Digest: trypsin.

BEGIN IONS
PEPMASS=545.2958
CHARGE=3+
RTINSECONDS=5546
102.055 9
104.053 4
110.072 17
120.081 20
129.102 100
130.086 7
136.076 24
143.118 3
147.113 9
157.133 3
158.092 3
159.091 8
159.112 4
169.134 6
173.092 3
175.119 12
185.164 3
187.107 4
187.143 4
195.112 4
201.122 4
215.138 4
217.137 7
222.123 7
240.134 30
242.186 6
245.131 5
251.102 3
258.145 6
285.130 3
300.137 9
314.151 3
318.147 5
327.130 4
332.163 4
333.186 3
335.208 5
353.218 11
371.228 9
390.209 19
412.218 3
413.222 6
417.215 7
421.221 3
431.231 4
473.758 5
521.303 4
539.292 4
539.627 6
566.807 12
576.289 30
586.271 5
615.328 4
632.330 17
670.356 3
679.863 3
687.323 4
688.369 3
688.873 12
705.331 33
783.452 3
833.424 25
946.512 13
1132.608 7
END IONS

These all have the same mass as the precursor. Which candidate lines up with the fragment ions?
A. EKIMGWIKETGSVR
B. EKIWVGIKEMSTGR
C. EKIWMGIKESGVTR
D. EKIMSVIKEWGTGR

Final answer: D, EKIMSVIKEWGTGR.

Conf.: 99%
Assigned peaks: [(102.055, "a1"), (104.053, "M immonium"), (158.092, "y1-NH3"), (159.091, "W immonium"), (159.112, "internal SV-CO"), (175.119, "y1"), (187.107, "internal SV"), (217.137, "internal IM-CO"), (240.134, "b2-H2O"), (242.186, "internal KI"), (245.131, "internal IM"), (258.145, "b2"), (300.137, "internal MSV-H2O"), (314.151, "internal IMS-H2O"), (318.147, "internal MSV"), (332.163, "internal IMS"), (333.186, "y3"), (353.218, "b3-H2O"), (371.228, "b3"), (390.209, "y4"), (417.215, "y7 2+"), (431.231, "internal IMSV"), (473.758, "y8 2+"), (539.292, "prec-H2O 3+"), (539.627, "prec-H2O 3+ M+1"), (566.807, "y10 2+"), (576.289, "y5"), (632.330, "y11 2+"), (670.356, "b6-H2O"), (679.863, "y12-H2O 2+"), (687.323, "y6-H2O"), (688.369, "b6"), (688.873, "y12 2+"), (705.331, "y6"), (833.424, "y7"), (946.512, "y8"), (1132.608, "y10")]